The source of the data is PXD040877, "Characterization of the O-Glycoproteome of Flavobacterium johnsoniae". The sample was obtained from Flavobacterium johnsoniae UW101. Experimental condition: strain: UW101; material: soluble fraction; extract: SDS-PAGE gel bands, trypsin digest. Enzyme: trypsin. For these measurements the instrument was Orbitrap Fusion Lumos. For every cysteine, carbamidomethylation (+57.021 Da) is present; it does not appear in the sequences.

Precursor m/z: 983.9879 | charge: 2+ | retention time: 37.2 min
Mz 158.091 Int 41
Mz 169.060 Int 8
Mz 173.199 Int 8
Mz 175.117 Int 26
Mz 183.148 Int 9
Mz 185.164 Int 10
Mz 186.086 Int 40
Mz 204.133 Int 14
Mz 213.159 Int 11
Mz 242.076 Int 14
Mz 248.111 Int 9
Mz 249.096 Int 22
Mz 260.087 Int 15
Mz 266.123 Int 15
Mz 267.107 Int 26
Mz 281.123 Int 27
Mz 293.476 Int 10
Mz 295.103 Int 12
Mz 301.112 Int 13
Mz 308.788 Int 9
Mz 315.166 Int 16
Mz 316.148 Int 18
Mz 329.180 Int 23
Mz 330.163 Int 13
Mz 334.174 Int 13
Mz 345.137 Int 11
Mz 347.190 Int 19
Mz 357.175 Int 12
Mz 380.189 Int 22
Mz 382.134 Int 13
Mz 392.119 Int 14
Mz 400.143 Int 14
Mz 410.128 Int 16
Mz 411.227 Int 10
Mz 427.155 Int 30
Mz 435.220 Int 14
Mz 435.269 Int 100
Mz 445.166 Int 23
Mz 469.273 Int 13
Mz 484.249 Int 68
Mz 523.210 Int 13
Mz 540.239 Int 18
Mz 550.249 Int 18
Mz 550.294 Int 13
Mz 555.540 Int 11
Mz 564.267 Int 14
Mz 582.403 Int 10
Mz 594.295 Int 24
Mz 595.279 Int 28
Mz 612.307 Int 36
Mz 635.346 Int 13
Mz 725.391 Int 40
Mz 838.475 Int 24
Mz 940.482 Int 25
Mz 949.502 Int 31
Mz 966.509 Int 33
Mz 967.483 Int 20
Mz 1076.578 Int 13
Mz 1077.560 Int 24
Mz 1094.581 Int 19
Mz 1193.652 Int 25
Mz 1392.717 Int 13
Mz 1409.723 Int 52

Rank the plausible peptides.
NADGSISEVQQLIQHE(me)GK 90%

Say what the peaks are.
ion	m/z
y2+	204.133
y3+	347.190
y4+	484.249
y5+	612.307
y6+	725.391
y7+	838.475
y9+	1094.581
y10+	1193.652
y12+	1409.723
b2+	186.086
b3+	301.112
b5+	445.166
y3-H2O+	329.180
y3-NH3+	330.163
y5-H2O+	594.295
y5-NH3+	595.279
y8-NH3+	949.502
y9-H2O+	1076.578
y9-NH3+	1077.560
y12-NH3+	1392.717
b2-NH3+	169.060
b5-H2O+	427.155
b6-H2O+	540.239
a2+	158.091
internal-DGS-H2O	242.076
internal-DGS	260.087
internal-QH	266.123
internal-HE(me)	281.123
internal-SEV	316.148
internal-EVQ	357.175
internal-VQQL	469.273

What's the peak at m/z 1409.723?
m/z 1409.723 is due to y12+, that is, the last 12 residues (SEVQQLIQHEGK), charge 1+.

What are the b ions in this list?
b2, b3 and b5.

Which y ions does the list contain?
y2, y3, y4, y5, y6, y7, y9, y10 and y12.